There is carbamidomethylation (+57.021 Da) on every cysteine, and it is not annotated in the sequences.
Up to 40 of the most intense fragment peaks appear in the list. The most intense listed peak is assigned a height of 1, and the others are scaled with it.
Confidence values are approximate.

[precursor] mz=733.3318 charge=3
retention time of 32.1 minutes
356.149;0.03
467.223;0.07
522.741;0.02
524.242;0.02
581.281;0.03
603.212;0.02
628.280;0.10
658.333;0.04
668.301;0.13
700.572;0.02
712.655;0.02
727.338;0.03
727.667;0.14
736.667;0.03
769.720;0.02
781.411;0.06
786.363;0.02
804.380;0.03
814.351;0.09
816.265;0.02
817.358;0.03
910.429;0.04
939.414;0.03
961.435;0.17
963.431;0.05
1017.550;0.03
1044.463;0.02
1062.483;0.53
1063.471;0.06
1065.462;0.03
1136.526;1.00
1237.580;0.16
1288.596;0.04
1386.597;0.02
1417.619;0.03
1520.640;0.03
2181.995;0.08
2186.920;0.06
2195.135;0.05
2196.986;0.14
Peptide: HEITM(ox)WFTPEEISNYER
Est. probability: 0.99
Modifications: oxidation on M5 | Elemental formula: C98H140N24O32S | Calculated monoisotopic mass: 2196.9786 Da | Explained intensity: 76% | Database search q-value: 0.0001 | Neutral mass: 2196.974 Da | Residues whose order the peaks leave open: H1-M5, P9-E10, Y15-R17
Peak identities: y3 = 467.223, y4 = 581.281, y5 = 668.301, y7 = 910.429, y9 = 1136.526, y10 = 1237.580, b5 = 628.280, b6 = 814.351, b7 = 961.435, b8 = 1062.483, b10 = 1288.596, b11 = 1417.619, b8-H2O = 1044.463, b8-H2O²⁺ = 522.741, b15-NH3²⁺ = 939.414, a6 = 786.363, parent-H2O³⁺ = 727.338, parent-NH3³⁺ = 727.667, PEE internal = 356.149

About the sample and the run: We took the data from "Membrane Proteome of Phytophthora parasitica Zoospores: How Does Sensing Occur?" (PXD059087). Taxon: Phytophthora nicotianae. Experimental condition: material: zoospore flagella membrane fraction; time: zoospore stage; medium: V8 liquid medium, then 2% water agar for 7 days, zoospores released in water; extract: membrane-enriched (Mem-PER), SDS-PAGE gel band in-gel tryptic digest. Digestion enzyme: trypsin. Instrument of acquisition: timsTOF Pro.